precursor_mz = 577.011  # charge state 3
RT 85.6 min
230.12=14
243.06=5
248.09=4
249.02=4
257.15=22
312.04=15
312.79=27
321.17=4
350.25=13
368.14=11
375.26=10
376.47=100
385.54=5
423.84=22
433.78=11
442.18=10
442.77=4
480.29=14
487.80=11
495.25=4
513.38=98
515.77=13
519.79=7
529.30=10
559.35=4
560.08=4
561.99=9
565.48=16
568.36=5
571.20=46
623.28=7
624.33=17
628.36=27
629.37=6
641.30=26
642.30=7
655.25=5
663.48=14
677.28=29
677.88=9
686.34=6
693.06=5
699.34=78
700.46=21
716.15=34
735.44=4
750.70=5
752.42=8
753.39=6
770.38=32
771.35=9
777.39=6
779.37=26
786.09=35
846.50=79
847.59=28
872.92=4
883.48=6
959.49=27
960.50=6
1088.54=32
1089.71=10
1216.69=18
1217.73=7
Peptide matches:
  [TMT6plex]-DALVAFLEQHK[TMT6plex]	99%
Modifications: a TMT 6/10/11-plex tag on the N-terminus and a TMT 6/10/11-plex tag on K11
Elemental formula: C74[13C]8H131N17[15N]2O21
Backbone bonds with an ion: 9 of 10
Organism: Escherichia coli
Measured neutral mass: 1728.011 Da
Order taken from the database: A2-L3
Ion assignments:
- y2, 513.38
- b6, 846.50
- b5, 699.34
- p-H2O 3+, 571.20
- y4, 770.38
- b8, 1088.54
- b10 2+, 677.28
- b6 iso1, 847.59
- b4, 628.36
- b7, 959.49
- y3, 641.30
- y2 2+, 257.15
- b6 2+, 423.84
- b5 iso1, 700.46
- b9, 1216.69
- y3-NH3, 624.33
- b7 2+, 480.29
- b5 2+, 350.25
- y6 2+, 515.77
- y7 3+, 368.14
- b3, 529.30
- y5 2+, 442.18
- b8 iso1, 1089.71
- y4 iso1, 771.35
- y4-H2O, 752.42
- y3 iso1, 642.30
- y3-H2O, 623.28
- b9 iso1, 1217.73
- b7 iso1, 960.50
- b4 iso1, 629.37
- y5, 883.48
- y10 2+, 693.06
- y3 2+, 321.17
- y2-H2O, 495.25

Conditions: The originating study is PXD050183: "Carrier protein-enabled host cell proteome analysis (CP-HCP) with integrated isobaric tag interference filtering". Source species: Escherichia coli. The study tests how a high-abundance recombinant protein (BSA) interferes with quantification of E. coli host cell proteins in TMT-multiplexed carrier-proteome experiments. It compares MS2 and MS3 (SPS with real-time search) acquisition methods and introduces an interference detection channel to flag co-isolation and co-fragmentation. Recorded for this sample: strain: DH5-alpha; material: cell lysate digest; medium: LB broth. The peptides come from proteins digested with trypsin. These are CID spectra acquired on Orbitrap Fusion. MS2 resolution: low (0.5 m/z tolerance).